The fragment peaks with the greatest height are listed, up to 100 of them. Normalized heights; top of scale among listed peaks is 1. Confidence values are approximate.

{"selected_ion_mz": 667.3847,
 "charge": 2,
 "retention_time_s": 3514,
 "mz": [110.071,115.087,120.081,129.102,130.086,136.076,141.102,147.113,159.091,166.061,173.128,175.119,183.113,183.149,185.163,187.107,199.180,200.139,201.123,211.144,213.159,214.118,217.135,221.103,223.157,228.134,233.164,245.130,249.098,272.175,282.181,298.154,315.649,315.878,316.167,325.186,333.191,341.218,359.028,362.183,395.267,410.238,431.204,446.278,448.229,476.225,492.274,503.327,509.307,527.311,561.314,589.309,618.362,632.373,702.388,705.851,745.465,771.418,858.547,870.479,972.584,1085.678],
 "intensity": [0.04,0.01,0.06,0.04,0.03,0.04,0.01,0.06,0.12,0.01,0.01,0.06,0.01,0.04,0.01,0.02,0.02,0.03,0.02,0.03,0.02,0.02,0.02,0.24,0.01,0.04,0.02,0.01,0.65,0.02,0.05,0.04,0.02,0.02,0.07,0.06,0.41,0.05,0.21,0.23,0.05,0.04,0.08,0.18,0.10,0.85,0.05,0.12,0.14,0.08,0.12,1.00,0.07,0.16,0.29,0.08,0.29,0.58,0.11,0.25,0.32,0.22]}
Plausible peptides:
1. [Gln->pyro-Glu]-QHLNLLSVIWK	very strong, 99%
Modifications: cyclisation to pyroglutamate on the N-terminus | Molecular formula: C64H100N16O15 | Calculated monoisotopic mass: 1332.7554 Da | Precursor mass error: -0.4 ppm | Intensity explained: 81% | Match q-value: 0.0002 | Order not fixed by the main ion series: Q1-H2, S7-V8
Peak annotations: 589.309: b5, 476.225: b4, 249.098: b2, 771.418: b7-H2O, 333.191: y2, 972.584: y8, 745.465: y6, 702.388: b6, 870.479: b8-H2O, 221.103: a2, 362.183: b3, 1085.678: y9, 446.278: y3, 632.373: y5, 561.314: a5, 159.091: immonium W, 858.547: y7, 448.229: a4, 316.167: y2-NH3, 147.113: y1, 341.218: LNL internal, 228.134: LN internal, 129.102: y1-H2O, 110.071: immonium H, 130.086: y1-NH3, 200.139: LN-CO internal, 187.107: SV internal, 213.159: VI internal, 201.123: LS internal, 173.128: LS-CO internal, 185.163: VI-CO internal, 183.113: LS-H2O internal

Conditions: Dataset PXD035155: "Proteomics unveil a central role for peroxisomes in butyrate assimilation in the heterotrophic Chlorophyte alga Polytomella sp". The sample was obtained from Polytomella sp. SAG 198.80. Experimental condition: strain: SAG 198.80; material: cells; medium: HBP medium with butyrate (1 gC/L); time: exponential growth phase. Protease used: trypsin. Instrument of acquisition: Q Exactive HF.